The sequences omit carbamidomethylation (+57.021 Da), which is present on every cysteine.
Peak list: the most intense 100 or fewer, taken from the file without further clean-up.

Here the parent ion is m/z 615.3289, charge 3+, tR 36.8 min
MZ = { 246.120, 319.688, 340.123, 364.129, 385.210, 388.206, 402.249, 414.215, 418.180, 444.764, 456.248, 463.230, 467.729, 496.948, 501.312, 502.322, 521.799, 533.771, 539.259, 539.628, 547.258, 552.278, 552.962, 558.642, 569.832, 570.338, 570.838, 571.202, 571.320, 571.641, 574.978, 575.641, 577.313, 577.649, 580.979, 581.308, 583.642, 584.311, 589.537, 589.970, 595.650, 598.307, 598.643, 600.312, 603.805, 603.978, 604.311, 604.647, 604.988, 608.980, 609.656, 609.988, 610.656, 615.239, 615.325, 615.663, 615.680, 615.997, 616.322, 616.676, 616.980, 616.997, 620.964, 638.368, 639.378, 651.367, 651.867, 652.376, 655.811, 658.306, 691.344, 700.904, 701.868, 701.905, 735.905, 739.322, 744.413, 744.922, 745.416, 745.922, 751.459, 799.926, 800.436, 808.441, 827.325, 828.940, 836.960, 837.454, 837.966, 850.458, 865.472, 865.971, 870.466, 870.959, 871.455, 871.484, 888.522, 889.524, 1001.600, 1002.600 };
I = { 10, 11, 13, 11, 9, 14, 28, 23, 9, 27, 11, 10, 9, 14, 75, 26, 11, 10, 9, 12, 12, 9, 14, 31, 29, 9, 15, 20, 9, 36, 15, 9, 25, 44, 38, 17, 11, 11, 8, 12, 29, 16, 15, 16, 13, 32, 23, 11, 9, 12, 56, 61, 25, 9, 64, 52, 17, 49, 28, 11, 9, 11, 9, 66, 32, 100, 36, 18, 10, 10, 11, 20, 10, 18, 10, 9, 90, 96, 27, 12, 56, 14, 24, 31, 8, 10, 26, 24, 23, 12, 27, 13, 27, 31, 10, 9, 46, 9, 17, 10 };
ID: no peptide assigned
Precursor neutral mass: 1842.965 Da

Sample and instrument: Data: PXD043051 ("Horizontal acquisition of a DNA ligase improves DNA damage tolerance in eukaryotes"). Species: Adineta vaga. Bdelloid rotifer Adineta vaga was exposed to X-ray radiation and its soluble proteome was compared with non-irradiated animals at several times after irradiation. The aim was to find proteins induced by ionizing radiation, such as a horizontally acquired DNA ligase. Recorded for this sample: material: whole animal soluble protein extract. The peptides result from digestion with trypsin. Instrument of acquisition: timsTOF Pro.